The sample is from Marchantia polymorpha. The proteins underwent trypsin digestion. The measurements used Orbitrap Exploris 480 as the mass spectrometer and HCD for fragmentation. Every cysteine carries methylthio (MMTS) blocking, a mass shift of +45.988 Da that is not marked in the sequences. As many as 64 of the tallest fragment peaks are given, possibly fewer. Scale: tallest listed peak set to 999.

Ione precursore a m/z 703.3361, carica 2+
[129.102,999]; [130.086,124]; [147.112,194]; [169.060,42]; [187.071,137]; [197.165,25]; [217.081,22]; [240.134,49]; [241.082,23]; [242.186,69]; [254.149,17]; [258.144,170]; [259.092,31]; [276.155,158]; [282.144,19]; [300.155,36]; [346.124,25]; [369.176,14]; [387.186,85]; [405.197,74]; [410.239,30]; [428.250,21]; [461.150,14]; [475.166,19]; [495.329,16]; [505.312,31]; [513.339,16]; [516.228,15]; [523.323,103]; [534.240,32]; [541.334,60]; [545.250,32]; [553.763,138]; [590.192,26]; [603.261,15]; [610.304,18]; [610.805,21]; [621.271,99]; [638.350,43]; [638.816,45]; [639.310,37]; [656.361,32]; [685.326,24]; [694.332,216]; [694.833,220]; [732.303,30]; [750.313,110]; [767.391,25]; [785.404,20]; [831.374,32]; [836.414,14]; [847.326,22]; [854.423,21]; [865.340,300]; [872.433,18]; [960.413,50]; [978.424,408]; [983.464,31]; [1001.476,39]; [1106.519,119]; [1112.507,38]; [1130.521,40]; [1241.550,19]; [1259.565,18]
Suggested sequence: EGLKLDESEEEK (0.99)
Modifications: none; Precursor error: -3.1 ppm; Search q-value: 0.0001; Species: Marchantia polymorpha; Neutral mass: 1404.658 Da
What each peak is:
y1: 147.112
y2: 276.155
y3: 405.197
y4: 534.240
y5: 621.271
y6: 750.313
y7: 865.340
y8: 978.424
y9: 1106.519
y9(2+): 553.763
y10(2+): 610.304
y11(2+): 638.816
b2: 187.071
b3: 300.155
b4: 428.250
b5: 541.334
b6: 656.361
b7: 785.404
b8: 872.433
b9: 1001.476
b10: 1130.521
b11: 1259.565
y1-H2O: 129.102
y1-NH3: 130.086
y2-H2O: 258.144
y3-H2O: 387.186
y4-H2O: 516.228
y5-H2O: 603.261
y6-H2O: 732.303
y7-H2O: 847.326
y8-H2O: 960.413
y9-NH3(2+): 545.250
b2-H2O: 169.060
b3-H2O: 282.144
b4-H2O: 410.239
b5-H2O: 523.323
b6-H2O: 638.350
b7-H2O: 767.391
b8-H2O: 854.423
b9-H2O: 983.464
b10-H2O: 1112.507
b11-H2O: 1241.550
a5: 513.339
parent-H2O(2+): 694.332
internal ES: 217.081
internal EE-H2O: 241.082
internal LK: 242.186
internal EE: 259.092
internal ESE: 346.124
internal DESE: 461.150
internal ESEE: 475.166
y10(2+) isotope: 610.805
parent-H2O(2+) isotope: 694.833